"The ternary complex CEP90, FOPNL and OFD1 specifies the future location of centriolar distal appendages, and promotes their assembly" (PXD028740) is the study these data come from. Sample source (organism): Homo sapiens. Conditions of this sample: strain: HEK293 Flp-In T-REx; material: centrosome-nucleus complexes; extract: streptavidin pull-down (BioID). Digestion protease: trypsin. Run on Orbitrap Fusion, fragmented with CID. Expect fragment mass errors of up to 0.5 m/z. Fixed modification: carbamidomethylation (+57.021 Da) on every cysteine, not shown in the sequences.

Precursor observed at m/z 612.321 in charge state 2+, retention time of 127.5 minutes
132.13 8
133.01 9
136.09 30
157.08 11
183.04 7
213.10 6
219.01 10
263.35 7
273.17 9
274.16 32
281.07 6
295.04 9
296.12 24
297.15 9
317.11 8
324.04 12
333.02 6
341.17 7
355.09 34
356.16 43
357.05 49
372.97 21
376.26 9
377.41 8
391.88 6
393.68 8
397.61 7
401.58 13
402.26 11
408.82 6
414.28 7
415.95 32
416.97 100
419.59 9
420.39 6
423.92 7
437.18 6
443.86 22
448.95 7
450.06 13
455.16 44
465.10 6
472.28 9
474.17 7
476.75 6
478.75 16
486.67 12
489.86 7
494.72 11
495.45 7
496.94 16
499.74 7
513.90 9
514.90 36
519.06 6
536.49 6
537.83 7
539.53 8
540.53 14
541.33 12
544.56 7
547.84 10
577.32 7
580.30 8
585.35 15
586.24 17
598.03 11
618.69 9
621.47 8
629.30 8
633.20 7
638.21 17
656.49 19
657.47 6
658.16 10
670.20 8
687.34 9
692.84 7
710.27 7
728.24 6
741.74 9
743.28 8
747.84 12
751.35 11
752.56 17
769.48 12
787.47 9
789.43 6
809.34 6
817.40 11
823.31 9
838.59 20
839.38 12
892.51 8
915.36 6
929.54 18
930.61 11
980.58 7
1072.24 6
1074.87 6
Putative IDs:
- ALSELAALCYL - 85%
Modifications: only the fixed ones | Share of listed intensity explained: 17% | Backbone bonds with an ion: 7 of 10 | Residues whose order the peaks leave open: A1-E4
Explained peaks: y1 at 132.13, immonium Y at 136.09, a2 at 157.08, y2 at 295.04, y3-H2O at 437.18, y3 at 455.16, b6 at 585.35, b7 at 656.49, b7 iso1 at 657.47, y6 at 710.27, b8-H2O at 751.35, b8 at 769.48, y7 at 823.31, b9 at 929.54, b9 iso1 at 930.61